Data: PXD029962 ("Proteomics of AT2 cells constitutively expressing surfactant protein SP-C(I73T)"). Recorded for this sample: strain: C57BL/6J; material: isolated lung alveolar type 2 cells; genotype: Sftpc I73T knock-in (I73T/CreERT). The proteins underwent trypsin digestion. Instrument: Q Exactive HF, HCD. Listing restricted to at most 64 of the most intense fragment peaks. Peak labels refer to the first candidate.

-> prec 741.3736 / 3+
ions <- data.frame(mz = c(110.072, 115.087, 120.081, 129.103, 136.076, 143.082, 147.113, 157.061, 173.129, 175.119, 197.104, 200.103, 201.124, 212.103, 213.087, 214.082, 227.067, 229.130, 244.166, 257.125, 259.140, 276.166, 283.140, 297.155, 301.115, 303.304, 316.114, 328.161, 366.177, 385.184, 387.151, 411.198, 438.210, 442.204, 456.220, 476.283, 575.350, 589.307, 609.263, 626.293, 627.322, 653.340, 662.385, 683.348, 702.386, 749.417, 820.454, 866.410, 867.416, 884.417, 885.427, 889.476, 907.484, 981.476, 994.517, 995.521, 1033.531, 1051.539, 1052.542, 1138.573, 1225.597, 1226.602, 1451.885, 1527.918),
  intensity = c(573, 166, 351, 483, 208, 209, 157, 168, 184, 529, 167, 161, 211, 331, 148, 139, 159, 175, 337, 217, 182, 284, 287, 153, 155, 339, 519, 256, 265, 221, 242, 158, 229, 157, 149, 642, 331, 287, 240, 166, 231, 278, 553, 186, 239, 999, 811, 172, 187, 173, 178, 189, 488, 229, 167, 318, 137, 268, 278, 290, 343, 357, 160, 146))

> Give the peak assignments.
749.417 -> y7, 820.454 -> y8, 476.283 -> y4, 662.385 -> y6, 175.119 -> y1, 907.484 -> y9, 1226.602 -> y13 isotope, 1225.597 -> y13, 575.350 -> y5, 1138.573 -> y12, 276.166 -> y2, 1052.542 -> y11 isotope, 1051.539 -> y11, 328.161 -> b5, 438.210 -> b7-H2O, 385.184 -> b6, 257.125 -> b4, 201.124 -> SI internal, 143.082 -> b2, 889.476 -> y9-H2O, 867.416 -> b12-H2O isotope, 683.348 -> b9, 173.129 -> SI-CO internal, 259.140 -> y2-NH3, 885.427 -> b12 isotope, 229.130 -> a4, 884.417 -> b12, 866.410 -> b12-H2O, 994.517 -> y10, 115.087 -> a2, 200.103 -> b3, 456.220 -> b7, 1033.531 -> y11-H2O

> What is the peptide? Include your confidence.
AAGGAGAQVGGSISSGSSASSVTVTR, 99%

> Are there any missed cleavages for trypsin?
No site was missed.

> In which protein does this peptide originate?
Prelamin-A/C (Lmna, P48678), residues 600 to 625; the same sequence is also encoded elsewhere (other genes: 1).